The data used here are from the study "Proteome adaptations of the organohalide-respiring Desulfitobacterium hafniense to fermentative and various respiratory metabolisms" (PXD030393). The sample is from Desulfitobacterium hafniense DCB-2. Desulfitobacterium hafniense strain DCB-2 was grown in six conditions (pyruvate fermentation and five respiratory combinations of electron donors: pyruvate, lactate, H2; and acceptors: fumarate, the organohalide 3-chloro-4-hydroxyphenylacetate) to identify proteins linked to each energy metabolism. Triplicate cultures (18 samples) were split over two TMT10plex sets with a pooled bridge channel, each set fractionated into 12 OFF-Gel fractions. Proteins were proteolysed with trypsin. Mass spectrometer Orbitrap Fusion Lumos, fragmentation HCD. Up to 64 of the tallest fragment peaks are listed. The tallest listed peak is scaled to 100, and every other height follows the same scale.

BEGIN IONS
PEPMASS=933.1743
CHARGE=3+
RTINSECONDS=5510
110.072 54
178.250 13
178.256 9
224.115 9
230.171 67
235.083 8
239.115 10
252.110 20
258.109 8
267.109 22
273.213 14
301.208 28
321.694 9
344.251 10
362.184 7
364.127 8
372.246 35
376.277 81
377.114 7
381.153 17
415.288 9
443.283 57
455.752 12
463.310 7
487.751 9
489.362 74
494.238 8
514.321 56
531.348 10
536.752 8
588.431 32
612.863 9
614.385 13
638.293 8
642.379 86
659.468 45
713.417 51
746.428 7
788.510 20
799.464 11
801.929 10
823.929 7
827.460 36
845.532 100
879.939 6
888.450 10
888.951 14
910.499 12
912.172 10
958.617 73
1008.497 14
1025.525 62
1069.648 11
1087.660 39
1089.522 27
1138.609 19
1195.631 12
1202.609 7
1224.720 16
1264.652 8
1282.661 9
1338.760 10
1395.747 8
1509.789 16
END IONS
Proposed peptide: [+229.1629]-AAAAQANM[+15.9949]DIGSLNHEIGEAVIK[+229.1629]
Reliability: 99%
Mods: a TMT 6/10/11-plex tag on the N-terminus, oxidation on M8 and a TMT 6/10/11-plex tag on K23 | Mass error: +5.9 ppm | Cleavages seen: 19 of 22 | Residues whose order the peaks leave open: M8-D9, G11-L13
Ions assigned: H immonium at 110.072, NH-CO internal at 224.115, tag ion at 230.171, HE-CO internal at 239.115, NH internal at 252.110, GEA internal at 258.109, HE internal at 267.109, a1 at 273.213, b1 at 301.208, a2 at 344.251, b2 at 372.246, y1 at 376.277, NM[+15.9949]D internal at 377.114, NHE internal at 381.153, a3 at 415.288, b3 at 443.283, y2 at 489.362, LNHE internal at 494.238, b4 at 514.321, y3 at 588.431, y9^2 at 612.863, a5 at 614.385, b5 at 642.379, y4 at 659.468, b6 at 713.417, y5 at 788.510, a7 at 799.464, b7 at 827.460, y6 at 845.532, b8-CH4SO at 910.499, y7 at 958.617, b9-CH4SO at 1025.525, y8-H2O at 1069.648, y8 at 1087.660, b9 at 1089.522, b10-CH4SO at 1138.609, b11-CH4SO at 1195.631, b10 at 1202.609, y9 at 1224.720, b12-CH4SO at 1282.661, y10 at 1338.760, b13-CH4SO at 1395.747, b14-CH4SO at 1509.789